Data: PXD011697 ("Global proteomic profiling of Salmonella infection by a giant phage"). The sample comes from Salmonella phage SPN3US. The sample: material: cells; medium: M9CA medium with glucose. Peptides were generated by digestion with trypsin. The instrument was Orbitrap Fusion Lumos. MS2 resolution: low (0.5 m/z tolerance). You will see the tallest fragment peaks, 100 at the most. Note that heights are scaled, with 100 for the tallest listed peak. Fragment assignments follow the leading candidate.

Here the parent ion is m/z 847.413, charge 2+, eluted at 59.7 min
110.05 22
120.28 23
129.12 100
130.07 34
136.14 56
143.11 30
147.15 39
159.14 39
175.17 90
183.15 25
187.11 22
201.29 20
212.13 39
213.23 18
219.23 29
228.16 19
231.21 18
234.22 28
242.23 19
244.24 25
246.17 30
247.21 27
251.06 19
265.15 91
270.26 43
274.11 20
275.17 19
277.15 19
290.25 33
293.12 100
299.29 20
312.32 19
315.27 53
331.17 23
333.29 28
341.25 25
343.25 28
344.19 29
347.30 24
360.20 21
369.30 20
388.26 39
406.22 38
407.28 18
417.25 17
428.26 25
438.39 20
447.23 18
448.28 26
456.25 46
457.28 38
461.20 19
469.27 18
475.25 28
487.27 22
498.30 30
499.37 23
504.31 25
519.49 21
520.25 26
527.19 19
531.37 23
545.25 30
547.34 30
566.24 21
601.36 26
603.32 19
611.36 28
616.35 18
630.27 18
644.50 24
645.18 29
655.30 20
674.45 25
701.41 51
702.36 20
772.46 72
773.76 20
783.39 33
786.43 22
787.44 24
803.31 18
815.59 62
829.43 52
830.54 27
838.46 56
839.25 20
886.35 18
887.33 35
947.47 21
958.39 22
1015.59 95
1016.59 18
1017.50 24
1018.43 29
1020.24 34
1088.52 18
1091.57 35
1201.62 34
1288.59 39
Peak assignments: 147.15 is y1 +K | 234.22 is y2 +S | 333.29 is y3 +V | 448.28 is y4 +D | 545.25 is y5 +P | 701.41 is y6 +R | 772.46 is y7 +A | 887.33 is y8 +D | 958.39 is y9 +A | 1015.59 is y10 +G | 1201.62 is y11 +W | 601.36 is y11 2+ | 1288.59 is y12 +S | 783.39 is y14 2+ +YL | 293.12 is b2 +EY | 406.22 is b3 +L | 129.12 is y1-H2O | 388.26 is b3-H2O | 475.25 is b4-H2O | 265.15 is a2 | 838.46 is parent-H2O 2+ | 136.14 is immonium Y | 159.14 is immonium W | 702.36 is y6 M+1 | 1016.59 is y10 M+1
Leading candidate: EYLSWGADARPDVSK
Confidence: 0.99
Bond coverage: 14 of 14
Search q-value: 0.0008
Protein match: Uncharacterized protein (SPN3US_0022, G5DEB5)
Residues: 349-363
Specificity: one end was not made by the enzyme
Residues the ladder does not order: none